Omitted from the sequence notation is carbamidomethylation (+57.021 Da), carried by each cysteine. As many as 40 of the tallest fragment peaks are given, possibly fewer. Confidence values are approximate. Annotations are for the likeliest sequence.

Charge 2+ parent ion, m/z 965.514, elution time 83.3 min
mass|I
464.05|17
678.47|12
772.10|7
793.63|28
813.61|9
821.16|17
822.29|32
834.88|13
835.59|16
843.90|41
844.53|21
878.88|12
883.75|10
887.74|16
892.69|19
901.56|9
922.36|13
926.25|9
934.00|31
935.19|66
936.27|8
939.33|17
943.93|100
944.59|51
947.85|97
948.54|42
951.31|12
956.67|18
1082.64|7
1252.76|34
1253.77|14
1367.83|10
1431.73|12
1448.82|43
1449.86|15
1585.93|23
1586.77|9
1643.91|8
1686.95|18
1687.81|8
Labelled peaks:
464.05 y8^2+
678.47 y6
793.63 b14^2+
843.90 y15^2+ or b15^2+
887.74 y16^2+
892.69 b16^2+
956.67 precursor-H2O^2+
1082.64 y9
1252.76 b11
1253.77 b11 13C
1367.83 y12
1431.73 b13-NH3
1448.82 b13
1585.93 b14
1586.77 b14 13C
1686.95 y15 or b15
Interpretation: (+43.01)-ISYGVGVERTFPVHTPK, probability 0.85 / something unlisted, probability 0.15
Mods: carbamylation on the N-terminus
Molecular formula: C88H136N24O25
Calculated mass: 1929.0108 Da
Matched intensity: 34%
Bonds covered: 8 of 16
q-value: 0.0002
Protein match: Large ribosomal subunit protein bL19 (rplS, O31742)
Species: Bacillus subtilis
Observed mass: 1929.013 Da
Order taken from the database: S2-V5, G6-E8, T10-F11, P12-V13, T15-P16

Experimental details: The biological material was derived from Bacillus subtilis subsp. subtilis str. 168. Sample conditions: strain: 168 trp+; material: cells; extract: Lys-C digest; method: LTQ Orbitrap Elite, CID. Fragmentation mode: CID. The fragment scans are low resolution (about ±0.5 m/z).